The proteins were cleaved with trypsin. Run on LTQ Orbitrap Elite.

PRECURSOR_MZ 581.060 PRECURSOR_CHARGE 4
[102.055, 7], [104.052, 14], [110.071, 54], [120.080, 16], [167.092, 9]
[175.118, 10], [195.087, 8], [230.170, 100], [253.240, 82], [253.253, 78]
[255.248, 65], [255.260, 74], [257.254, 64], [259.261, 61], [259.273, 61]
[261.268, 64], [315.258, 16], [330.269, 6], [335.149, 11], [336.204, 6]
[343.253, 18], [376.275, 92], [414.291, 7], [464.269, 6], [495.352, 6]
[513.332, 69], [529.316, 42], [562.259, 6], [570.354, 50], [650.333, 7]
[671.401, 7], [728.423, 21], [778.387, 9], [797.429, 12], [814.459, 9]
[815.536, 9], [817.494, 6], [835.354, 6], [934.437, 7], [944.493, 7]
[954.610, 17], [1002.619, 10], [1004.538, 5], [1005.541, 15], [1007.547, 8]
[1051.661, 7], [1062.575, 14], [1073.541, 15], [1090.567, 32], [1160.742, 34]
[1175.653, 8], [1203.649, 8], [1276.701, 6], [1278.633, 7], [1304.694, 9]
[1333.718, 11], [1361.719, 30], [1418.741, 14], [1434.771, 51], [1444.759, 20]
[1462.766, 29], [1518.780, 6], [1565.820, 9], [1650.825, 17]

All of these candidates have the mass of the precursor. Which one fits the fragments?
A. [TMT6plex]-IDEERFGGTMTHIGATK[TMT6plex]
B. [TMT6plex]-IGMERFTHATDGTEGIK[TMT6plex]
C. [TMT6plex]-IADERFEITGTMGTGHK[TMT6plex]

The answer is C. b and y ions matched to peaks: 2 for A, 2 for B and 16 for C.

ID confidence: 0.99
Peak labels:
  102.055 E immonium
  104.052 M immonium
  110.071 H immonium
  120.080 F immonium
  230.170 intact tag
  315.258 a1
  336.204 y4++
  343.253 b1
  376.275 y1
  414.291 b2
  513.332 y2
  529.316 b3
  562.259 int(ERFE)
  570.354 y3
  671.401 y4
  728.423 y5
  797.429 b5-NH3
  814.459 b5
  944.493 b6-NH3
  1062.575 a7
  1073.541 b7-NH3
  1090.567 b7
  1175.653 a8
  1203.649 b8
  1276.701 a9
  1304.694 b9
  1333.718 a10
  1361.719 b10
  1434.771 a11
  1444.759 b11-H2O
  1462.766 b11
  1650.825 b13